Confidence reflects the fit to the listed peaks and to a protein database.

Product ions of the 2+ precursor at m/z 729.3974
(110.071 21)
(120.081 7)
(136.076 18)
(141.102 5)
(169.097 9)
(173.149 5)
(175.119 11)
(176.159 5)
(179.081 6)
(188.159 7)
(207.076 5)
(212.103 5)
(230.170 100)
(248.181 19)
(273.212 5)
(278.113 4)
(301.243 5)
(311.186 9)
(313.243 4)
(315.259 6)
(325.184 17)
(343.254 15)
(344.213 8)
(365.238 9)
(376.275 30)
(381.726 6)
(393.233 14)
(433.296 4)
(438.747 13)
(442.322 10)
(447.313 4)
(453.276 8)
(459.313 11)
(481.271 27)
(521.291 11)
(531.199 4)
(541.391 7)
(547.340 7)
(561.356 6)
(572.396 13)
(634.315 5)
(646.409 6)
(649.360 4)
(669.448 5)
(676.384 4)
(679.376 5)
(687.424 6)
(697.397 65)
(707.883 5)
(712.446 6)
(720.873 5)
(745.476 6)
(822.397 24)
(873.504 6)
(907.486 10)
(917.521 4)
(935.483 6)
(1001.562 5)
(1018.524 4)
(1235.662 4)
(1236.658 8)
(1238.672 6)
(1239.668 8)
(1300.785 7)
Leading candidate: [TMT6plex]-YQWDIM[Oxidation]K[TMT6plex]
Assignment confidence: 98%
Monoisotopic mass: 1456.7790 Da; Mass error: +0.8 ppm; Bond coverage: 5 of 6; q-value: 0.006; Taxon: Mus musculus; Neutral mass: 1456.780 Da
Ions assigned:
* 136.076 = immonium Y
* 230.170 = cleaved tag
* 365.238 = a1
* 376.275 = y1
* 393.233 = b1
* 459.313 = y2-CH4SO
* 521.291 = b2
* 572.396 = y3-CH4SO
* 679.376 = a3
* 687.424 = y4-CH4SO
* 697.397 = precursor-CH4SO^2
* 822.397 = b4
* 873.504 = y5-CH4SO
* 907.486 = a5
* 935.483 = b5
* 1001.562 = y6-CH4SO
* 1018.524 = b6-CH4SO

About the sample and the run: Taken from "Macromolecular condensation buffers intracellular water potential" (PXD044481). The sample analysed here came from Mus musculus. Sample conditions: material: primary lung fibroblasts; tmt channels: control, hypoosmotic, hyperosmotic, low temperature, high temperature (duplicates) mixed in one run. Cleavage enzyme: trypsin. Recorded with HCD fragmentation (instrument: Q Exactive).